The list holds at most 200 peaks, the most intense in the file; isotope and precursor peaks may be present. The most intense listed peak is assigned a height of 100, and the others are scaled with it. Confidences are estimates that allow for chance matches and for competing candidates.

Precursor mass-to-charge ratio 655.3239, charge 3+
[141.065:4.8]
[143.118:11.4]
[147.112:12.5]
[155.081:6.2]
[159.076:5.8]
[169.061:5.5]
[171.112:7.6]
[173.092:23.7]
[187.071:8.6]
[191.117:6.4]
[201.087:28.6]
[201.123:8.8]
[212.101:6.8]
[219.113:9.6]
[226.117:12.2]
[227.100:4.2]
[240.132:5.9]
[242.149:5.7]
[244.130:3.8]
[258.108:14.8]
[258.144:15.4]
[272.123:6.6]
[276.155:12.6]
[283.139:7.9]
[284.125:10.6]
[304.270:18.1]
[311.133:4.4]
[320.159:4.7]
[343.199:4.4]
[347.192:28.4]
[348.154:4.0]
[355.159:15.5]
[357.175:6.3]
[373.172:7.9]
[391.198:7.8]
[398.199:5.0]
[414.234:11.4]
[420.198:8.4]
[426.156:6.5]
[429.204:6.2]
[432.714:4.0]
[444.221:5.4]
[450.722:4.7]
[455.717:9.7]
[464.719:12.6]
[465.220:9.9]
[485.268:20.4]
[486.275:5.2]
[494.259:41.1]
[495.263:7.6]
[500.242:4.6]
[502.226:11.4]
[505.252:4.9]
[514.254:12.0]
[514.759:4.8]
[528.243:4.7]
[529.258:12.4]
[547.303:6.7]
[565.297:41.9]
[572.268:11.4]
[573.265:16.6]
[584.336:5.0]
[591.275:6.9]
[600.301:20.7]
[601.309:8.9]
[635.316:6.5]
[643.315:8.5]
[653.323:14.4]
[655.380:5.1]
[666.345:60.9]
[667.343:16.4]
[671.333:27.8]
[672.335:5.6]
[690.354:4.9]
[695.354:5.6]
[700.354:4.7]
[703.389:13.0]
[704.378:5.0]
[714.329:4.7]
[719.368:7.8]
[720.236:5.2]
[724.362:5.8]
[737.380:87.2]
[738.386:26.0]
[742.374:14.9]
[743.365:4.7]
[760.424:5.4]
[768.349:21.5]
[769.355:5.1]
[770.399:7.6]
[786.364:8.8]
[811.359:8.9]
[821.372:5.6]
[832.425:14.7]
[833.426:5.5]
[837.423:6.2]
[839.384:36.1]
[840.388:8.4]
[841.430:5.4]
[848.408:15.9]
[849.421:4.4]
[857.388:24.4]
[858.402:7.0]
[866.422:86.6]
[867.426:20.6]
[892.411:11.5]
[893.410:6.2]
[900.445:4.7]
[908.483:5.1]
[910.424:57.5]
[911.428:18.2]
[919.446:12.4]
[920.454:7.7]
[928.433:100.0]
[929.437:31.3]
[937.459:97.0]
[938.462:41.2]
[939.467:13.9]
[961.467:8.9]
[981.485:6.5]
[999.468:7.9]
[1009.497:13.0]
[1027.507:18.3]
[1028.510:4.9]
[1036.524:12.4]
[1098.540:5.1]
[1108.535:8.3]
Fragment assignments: int(AV-28) = 143.118, y1 = 147.112, int(AT-18) = 155.081, a2 = 159.076, b2-18 = 169.061, int(AV) = 171.112, int(AT) = 173.092, b2 = 187.071, int(AF-28) = 191.117, int(AE) = 201.087, int(AF) = 219.113, int(AAV) = 242.149, int(DK) = 244.130, b3 = 258.108, y2-18 = 258.144, int(AEA) = 272.123, y2 = 276.155, b4-18 = 311.133, int(TAF) = 320.159, int(DKV) = 343.199, y3 = 347.192, int(FAE) = 348.154, int(VDAA) = 357.175, int(AEAT) = 373.172, int(ATAF) = 391.198, int(ADKV) = 414.234, b9-18^2+ = 420.198, b5-18 = 426.156, b9^2+ = 429.204, b10-18^2+ = 455.717, b10^2+ = 464.719, b10^2+ isotope = 465.220, y4 = 494.259, y4 isotope = 495.263, b11-18^2+ = 505.252, b11^2+ = 514.254, b11^2+ isotope = 514.759, y5 = 565.297, b6 = 572.268, b7-18 = 653.323, y6 = 666.345, y6 isotope = 667.343, b7 = 671.333, b7 isotope = 672.335, y7-18 = 719.368, y7 = 737.380, y7 isotope = 738.386, b8-18 = 768.349, b8-18 isotope = 769.355, b8 = 786.364, b9-18 = 839.384, b9-18 isotope = 840.388, y8-18 = 848.408, b9 = 857.388, y8 = 866.422, y8 isotope = 867.426, a10 = 900.445, b10-18 = 910.424, b10-18 isotope = 911.428, y9-18 = 919.446, y9-18 isotope = 920.454, b10 = 928.433, b10 isotope = 929.437, y9 = 937.459, y9 isotope = 938.462, y9 2nd isotope = 939.467, b11-18 = 1009.497, b11 = 1027.507, b11 isotope = 1028.510, y10 = 1036.524, b12 = 1098.540
Match: EGAADKVDAAVAEATAFAEK
Chance of being right: 99%
Chemical formula: C84H134N22O32
Monoisotopic mass: 1962.9535 Da
Mass error: -1.8 ppm
Intensity explained: 75%
Protein: Alanine--tRNA ligase (TGGT1_219540, S7WHV1)
Species: Toxoplasma gondii
Residues whose order the peaks leave open: E1-G2, A4-K6

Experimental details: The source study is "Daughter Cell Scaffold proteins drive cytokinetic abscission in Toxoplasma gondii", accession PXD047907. Material from Toxoplasma gondii GT1 was analysed. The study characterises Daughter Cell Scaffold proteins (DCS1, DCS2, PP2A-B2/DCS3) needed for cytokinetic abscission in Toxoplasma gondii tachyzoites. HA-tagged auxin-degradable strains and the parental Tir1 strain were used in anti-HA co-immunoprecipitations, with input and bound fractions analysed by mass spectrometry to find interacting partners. Protease: trypsin. The data come from Q Exactive.